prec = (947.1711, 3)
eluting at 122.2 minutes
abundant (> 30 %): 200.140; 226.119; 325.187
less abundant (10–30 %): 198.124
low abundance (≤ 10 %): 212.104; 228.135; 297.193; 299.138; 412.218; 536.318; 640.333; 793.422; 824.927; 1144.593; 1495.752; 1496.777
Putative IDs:
1. NIPQVPNSLLDSLEALRADQEFLTR 0.90
Elemental formula: C124H203N35O41 | Precursor error: +1.4 ppm | Explained intensity: 97% | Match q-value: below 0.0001
Identified fragments: 198.124 = int(PQ-CO); 200.140 = a(2)+; 212.104 = int(PN); 226.119 = int(PQ); 228.135 = b(2)+; 297.193 = a(3)+; 325.187 = b(3)+; 412.218 = int(PNSL); 536.318 = y(4)+; 640.333 = int(PNSLLD); 793.422 = y(6)+; 824.927 = y(14)++; 1144.593 = y(20)++

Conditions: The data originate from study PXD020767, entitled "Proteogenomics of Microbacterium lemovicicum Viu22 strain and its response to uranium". This one is from Microbacterium sp. LEw-1055. Proteins separated by SDS-PAGE, bands sliced and digested with trypsin; peptides analysed by nanoLC-MS/MS on a Q Exactive HF with a 180-min gradient. Sample conditions: strain: Viu22. Enzyme: trypsin. MS instrument: Q Exactive HF.